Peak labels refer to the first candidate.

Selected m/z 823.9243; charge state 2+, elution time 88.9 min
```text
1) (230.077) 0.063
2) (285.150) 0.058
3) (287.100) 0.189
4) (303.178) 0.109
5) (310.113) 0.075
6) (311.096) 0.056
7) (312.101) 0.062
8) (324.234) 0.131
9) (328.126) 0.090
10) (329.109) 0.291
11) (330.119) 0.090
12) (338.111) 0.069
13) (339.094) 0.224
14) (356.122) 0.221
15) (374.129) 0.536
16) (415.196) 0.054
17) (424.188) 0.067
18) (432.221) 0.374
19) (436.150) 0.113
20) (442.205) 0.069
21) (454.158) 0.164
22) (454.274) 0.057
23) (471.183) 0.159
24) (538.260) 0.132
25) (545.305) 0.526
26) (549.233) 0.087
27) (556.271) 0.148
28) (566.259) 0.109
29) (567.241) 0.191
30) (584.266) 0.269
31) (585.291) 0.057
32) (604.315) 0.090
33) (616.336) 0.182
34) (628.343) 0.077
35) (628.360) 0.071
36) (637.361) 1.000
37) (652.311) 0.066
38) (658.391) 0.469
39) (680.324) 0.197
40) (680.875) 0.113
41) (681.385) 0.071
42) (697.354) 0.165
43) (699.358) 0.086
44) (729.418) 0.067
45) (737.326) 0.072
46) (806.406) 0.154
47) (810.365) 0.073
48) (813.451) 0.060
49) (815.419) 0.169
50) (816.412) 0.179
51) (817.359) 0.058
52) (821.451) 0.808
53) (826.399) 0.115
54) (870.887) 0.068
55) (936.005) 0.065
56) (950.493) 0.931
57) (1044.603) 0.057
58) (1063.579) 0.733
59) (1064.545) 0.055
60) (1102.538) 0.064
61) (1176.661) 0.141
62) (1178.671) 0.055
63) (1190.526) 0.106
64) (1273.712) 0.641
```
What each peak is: y2 +QR at 303.178, y3 +E at 432.221, y4 +L at 545.305, y5 +I at 658.391, y6 +Y at 821.451, y7 +E at 950.493, y8 +I at 1063.579, y9 +I at 1176.661, y10 +P at 1273.712, y10(2+) at 637.361, y11(2+) +S at 680.875, b2 +DN at 230.077, b3 +G at 287.100, b4 +S at 374.129, b5 +P at 471.183, b6 +I at 584.266, b7 +I at 697.354, b8 +E at 826.399, b10 +YI at 1102.538, y3-NH3 at 415.196, y10-H2O(2+) at 628.360, b4-H2O at 356.122, b5-NH3 at 454.158, b6-H2O at 566.259, b6-NH3 at 567.241, b7-NH3 at 680.324, a6 at 556.271, p-NH3(2+) at 815.419, internal PIIEY at 616.336, internal PIIEYI at 729.418
Hits:
1. DNGSPIIEYILEQR, high
PTMs: none | Formula: C72H115N19O25 | Theoretical neutral mass: 1645.8312 Da | Share of listed intensity explained: 74% | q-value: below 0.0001 | Order not shown by the fragments: D1-N2, Q13-R14

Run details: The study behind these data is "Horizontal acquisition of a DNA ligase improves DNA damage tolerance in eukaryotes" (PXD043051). The sample comes from Adineta vaga. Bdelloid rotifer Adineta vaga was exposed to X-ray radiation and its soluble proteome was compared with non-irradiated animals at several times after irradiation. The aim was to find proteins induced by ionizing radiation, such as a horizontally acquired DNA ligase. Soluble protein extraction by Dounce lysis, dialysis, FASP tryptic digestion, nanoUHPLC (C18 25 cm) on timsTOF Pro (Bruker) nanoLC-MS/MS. The sample: material: whole animal soluble protein extract. The proteins underwent trypsin digestion. Spectra were acquired on timsTOF Pro.